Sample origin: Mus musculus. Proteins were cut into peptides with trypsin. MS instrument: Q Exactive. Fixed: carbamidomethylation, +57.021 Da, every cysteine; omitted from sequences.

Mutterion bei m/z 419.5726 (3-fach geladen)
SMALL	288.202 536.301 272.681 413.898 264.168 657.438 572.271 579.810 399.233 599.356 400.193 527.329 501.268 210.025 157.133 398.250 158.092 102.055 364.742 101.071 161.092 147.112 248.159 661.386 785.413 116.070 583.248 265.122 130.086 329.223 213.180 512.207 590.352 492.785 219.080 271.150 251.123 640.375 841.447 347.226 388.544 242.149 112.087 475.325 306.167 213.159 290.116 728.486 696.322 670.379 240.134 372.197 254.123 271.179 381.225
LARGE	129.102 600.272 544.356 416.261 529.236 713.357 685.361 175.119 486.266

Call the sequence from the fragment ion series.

The neutral mass is 1255.696 Da for the 3+ precursor at m/z 419.5726.

y series, C-terminal end first, starting from the mass of water plus a proton (19.018):
y1 175.119: +156.101 = R
y2 288.202: +113.083 = L/I
y3 416.261: +128.059 = Q
y4 544.356: +128.095 = K
y5 657.438: +113.082 = L/I
Intact peptide (MH+) less the final y ion: 599.27 = a stretch that the mass alone does not identify

b ladder, read from the N-terminal end, beginning with a proton (1.007):
b2 271.150: +270.143 = a gap consistent with N + R
b3 400.193: +129.043 = E
b4 529.236: +129.043 = E
b5 600.272: +71.036 = A
b6 713.357: +113.085 = L/I
b7 841.447: +128.090 = K
Interval from the last b ion to the full peptide (MH+ less H2O): 397.25 = a stretch that the mass alone does not identify

From these steps alone: <gap 270.143>EEALKQLR. L is written for L/I.

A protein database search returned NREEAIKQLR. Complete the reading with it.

- NR: calculated 270.144, observed 270.143
Whole peptide: calculated 1255.700 Da, measured 1255.696.

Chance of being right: 99%
Peaks accounted for:
- 101.071: immonium Q
- 102.055: immonium E
- 112.087: immonium R-NH3
- 158.092: y1-NH3
- 175.119: y1
- 242.149: internal QL
- 254.123: b2-NH3
- 264.168: y4-NH3 2+
- 265.122: b4 2+
- 271.150: b2
- 271.179: y2-NH3
- 272.681: y4 2+
- 288.202: y2
- 329.223: y5 2+
- 364.742: y6 2+
- 372.197: a3
- 398.250: y3-H2O
- 399.233: y3-NH3
- 400.193: b3
- 413.898: p-NH3 3+
- 416.261: y3
- 512.207: b4-NH3
- 527.329: y4-NH3
- 529.236: b4
- 544.356: y4
- 583.248: b5-NH3
- 600.272: b5
- 657.438: y5
- 685.361: a6
- 713.357: b6
- 841.447: b7